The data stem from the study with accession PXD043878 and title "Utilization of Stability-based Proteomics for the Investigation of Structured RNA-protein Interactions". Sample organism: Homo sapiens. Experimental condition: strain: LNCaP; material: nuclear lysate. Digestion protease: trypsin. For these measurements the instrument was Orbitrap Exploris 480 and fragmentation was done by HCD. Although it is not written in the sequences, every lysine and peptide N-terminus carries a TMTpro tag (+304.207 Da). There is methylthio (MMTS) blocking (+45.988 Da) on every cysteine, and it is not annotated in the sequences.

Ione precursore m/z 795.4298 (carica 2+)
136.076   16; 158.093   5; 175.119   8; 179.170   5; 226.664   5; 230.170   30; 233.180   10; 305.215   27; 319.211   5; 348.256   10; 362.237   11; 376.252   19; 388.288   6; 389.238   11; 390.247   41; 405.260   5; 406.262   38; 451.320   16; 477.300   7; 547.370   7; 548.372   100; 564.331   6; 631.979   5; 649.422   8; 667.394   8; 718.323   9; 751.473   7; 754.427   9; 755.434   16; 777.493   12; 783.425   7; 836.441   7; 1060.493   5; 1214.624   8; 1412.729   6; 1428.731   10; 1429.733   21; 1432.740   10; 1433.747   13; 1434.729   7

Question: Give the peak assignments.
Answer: 451.32: y1, 667.39: y3, 754.43: y4, 1214.62: y10, 376.25: b1, 477.30: b2, 564.33: b3, 836.44: b7, 348.26: a1, 305.22: intact tag

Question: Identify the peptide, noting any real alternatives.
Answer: ATSGGSASSEK
Probability correct: 99%

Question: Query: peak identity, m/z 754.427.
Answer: At m/z 754.427: y4, corresponding to the last 4 residues (SSEK), charge 1+.

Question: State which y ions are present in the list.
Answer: y1, y3, y4 and y10.

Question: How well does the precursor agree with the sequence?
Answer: The deviation from the calculated m/z of 795.4350 is -6.5 ppm.

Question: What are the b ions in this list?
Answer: b1, b2, b3 and b7.